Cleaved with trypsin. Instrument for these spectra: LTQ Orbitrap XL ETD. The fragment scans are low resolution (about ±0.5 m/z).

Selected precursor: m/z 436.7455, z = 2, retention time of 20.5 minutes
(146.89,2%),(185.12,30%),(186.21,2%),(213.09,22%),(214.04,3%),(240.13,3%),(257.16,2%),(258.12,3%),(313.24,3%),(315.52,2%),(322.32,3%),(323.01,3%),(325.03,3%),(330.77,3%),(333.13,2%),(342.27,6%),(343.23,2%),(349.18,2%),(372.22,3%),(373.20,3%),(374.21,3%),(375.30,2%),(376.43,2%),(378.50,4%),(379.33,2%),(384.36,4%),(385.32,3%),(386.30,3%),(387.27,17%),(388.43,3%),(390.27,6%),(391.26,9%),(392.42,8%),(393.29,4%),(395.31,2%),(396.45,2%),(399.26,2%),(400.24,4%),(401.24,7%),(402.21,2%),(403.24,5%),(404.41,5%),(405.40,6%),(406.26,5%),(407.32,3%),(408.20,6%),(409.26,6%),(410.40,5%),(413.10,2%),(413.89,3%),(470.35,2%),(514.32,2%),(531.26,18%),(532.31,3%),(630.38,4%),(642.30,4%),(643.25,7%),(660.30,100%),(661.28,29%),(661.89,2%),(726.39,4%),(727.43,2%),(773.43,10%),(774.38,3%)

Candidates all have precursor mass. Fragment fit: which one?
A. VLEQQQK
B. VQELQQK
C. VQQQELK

A
The b and y ions that match come to 11 for A, 7 for B and 5 for C.

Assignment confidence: 95%
Annotation: 185.12 is a2, 213.09 is b2, 257.16 is y2-18, 258.12 is y2-17, 342.27 is b3, 387.27 is y6(2+), 403.24 is y3, 470.35 is b4, 531.26 is y4, 532.31 is y4 M+1, 642.30 is y5-18, 660.30 is y5, 661.28 is y5 M+1, 726.39 is b6, 727.43 is b6 M+1, 773.43 is y6, 774.38 is y6 M+1